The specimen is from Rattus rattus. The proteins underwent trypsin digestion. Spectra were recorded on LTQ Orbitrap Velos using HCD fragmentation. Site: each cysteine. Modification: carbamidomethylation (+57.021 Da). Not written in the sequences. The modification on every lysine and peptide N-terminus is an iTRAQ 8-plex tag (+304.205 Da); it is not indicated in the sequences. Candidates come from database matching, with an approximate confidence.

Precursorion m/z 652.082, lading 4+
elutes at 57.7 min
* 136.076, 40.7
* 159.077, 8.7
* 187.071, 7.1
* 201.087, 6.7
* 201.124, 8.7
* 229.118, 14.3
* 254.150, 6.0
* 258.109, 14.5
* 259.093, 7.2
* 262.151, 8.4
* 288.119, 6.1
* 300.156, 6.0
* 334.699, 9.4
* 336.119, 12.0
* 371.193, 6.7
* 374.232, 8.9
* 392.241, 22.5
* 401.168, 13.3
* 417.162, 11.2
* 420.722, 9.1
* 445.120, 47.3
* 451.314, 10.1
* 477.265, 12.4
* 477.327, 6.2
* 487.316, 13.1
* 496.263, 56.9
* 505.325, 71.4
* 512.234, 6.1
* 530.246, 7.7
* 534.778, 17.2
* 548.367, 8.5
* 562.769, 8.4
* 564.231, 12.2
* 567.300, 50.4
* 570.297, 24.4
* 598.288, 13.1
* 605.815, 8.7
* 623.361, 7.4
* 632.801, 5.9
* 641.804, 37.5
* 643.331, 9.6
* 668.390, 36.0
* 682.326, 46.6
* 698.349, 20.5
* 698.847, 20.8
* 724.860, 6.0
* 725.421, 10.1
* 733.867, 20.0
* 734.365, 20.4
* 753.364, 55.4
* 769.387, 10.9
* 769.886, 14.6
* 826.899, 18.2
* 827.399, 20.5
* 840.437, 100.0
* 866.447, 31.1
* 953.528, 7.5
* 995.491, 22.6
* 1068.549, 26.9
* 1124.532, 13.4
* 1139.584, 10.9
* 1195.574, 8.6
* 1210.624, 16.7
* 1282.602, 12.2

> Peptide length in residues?
Peptide length = 22 residues.

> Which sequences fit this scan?
#1 SLYGDLDAALSAEELADAPHSR (confident, 99%)

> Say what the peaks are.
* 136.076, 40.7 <Y immonium>
* 159.077, 8.7 <internal SA>
* 187.071, 7.1 <internal DA>
* 201.087, 6.7 <internal AE>
* 201.124, 8.7 <internal LS>
* 229.118, 14.3 <internal DL>
* 254.150, 6.0 <none>
* 258.109, 14.5 <internal DAA>
* 259.093, 7.2 <internal EE>
* 262.151, 8.4 <y2>
* 288.119, 6.1 <internal SAE>
* 300.156, 6.0 <internal LDA>
* 334.699, 9.4 <none>
* 336.119, 12.0 <internal YGD>
* 371.193, 6.7 <internal LDAA>
* 374.232, 8.9 <none>
* 392.241, 22.5 <b1>
* 401.168, 13.3 <internal GDLD>
* 417.162, 11.2 <internal SAEE>
* 420.722, 9.1 <none>
* 445.120, 47.3 <none>
* 451.314, 10.1 <none>
* 477.265, 12.4 <none>
* 477.327, 6.2 <a2>
* 487.316, 13.1 <b2-H2O>
* 496.263, 56.9 <y4>
* 505.325, 71.4 <b2>
* 512.234, 6.1 <none>
* 530.246, 7.7 <none>
* 534.778, 17.2 <none>
* 548.367, 8.5 <none>
* 562.769, 8.4 <y10++>
* 564.231, 12.2 <none>
* 567.300, 50.4 <y5>
* 570.297, 24.4 <none>
* 598.288, 13.1 <y11++>
* 605.815, 8.7 <none>
* 623.361, 7.4 <none>
* 632.801, 5.9 <y12-H2O++>
* 641.804, 37.5 <y12++>
* 643.331, 9.6 <none>
* 668.390, 36.0 <b3>
* 682.326, 46.6 <y6>
* 698.349, 20.5 <y13++>
* 698.847, 20.8 <y13++ isotope>
* 724.860, 6.0 <y14-H2O++>
* 725.421, 10.1 <b4>
* 733.867, 20.0 <y14++>
* 734.365, 20.4 <y14++ isotope>
* 753.364, 55.4 <y7>
* 769.387, 10.9 <y15++>
* 769.886, 14.6 <y15++ isotope>
* 826.899, 18.2 <y16++>
* 827.399, 20.5 <y16++ isotope>
* 840.437, 100.0 <b5>
* 866.447, 31.1 <y8>
* 953.528, 7.5 <b6>
* 995.491, 22.6 <y9>
* 1068.549, 26.9 <b7>
* 1124.532, 13.4 <y10>
* 1139.584, 10.9 <b8>
* 1195.574, 8.6 <y11>
* 1210.624, 16.7 <b9>
* 1282.602, 12.2 <y12>